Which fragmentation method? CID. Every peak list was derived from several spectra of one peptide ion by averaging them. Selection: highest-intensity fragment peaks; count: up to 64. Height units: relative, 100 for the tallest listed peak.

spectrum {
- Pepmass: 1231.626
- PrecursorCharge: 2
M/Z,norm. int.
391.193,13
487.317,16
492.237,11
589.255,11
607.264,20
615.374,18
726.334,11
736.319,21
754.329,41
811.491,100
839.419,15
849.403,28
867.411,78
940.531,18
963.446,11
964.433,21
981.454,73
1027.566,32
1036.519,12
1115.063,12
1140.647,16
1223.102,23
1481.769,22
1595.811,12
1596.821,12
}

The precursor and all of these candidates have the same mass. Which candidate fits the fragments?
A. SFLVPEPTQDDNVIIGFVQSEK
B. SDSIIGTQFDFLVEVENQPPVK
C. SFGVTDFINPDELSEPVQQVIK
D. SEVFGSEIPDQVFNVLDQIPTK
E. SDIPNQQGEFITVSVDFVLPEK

Answer: C, SFGVTDFINPDELSEPVQQVIK.

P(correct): 0.99
Annotated peaks: 811.491: y7; 867.411: b8; 981.454: b9; 754.329: b7; 1027.566: y9; 849.403: b8-H2O; 1223.102: parent-NH3 2+; 1481.769: y13; 736.319: b7-H2O; 964.433: b9-NH3; 607.264: b6; 940.531: y8; 615.374: y5; 1140.647: y10; 487.317: y4; 839.419: a8; 391.193: b4; 1596.821: y14 M+1; 1036.519: y18 2+; 1595.811: y14; 492.237: b5; 963.446: b9-H2O; 589.255: b6-H2O; 726.334: a7